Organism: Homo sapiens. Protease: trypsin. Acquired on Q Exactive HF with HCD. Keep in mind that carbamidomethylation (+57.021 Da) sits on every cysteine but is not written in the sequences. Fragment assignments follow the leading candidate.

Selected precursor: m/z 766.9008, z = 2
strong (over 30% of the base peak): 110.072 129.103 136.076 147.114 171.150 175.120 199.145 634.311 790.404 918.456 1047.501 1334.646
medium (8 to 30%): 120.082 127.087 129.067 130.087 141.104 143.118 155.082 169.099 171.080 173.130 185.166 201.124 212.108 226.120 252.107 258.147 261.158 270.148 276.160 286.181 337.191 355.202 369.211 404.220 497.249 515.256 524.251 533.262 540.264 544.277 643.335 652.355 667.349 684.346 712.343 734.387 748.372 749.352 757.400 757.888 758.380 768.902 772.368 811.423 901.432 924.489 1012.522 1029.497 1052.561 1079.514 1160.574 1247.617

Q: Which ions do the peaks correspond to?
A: 171.150 [a2+] | 1047.501 [y9+] | 199.145 [b2+] | 1334.646 [y12+] | 129.103 [y1-H2O+] | 634.311 [y6+] | 790.404 [y7+] | 147.114 [y1+] | 918.456 [y8+] | 757.888 [precursor-H2O++] | 404.220 [y4+] | 201.124 [internal SI] | 355.202 [b4-H2O+] | 758.380 [precursor-NH3++] | 901.432 [y8-NH3+] | 1160.574 [y10+] | 533.262 [y5+] | 1247.617 [y11+] | 130.087 [y1-NH3+] | 1029.497 [y9-H2O+] | 286.181 [b3+] | 173.130 [internal SI-CO] | 258.147 [y2-H2O+] | 276.160 [y2+] | 524.251 [y9++] | 129.067 [internal GA] | 515.256 [y5-H2O+]

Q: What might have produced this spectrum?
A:
1. VVSSIEQK(fo)TEGAEK | fairly confident, 90%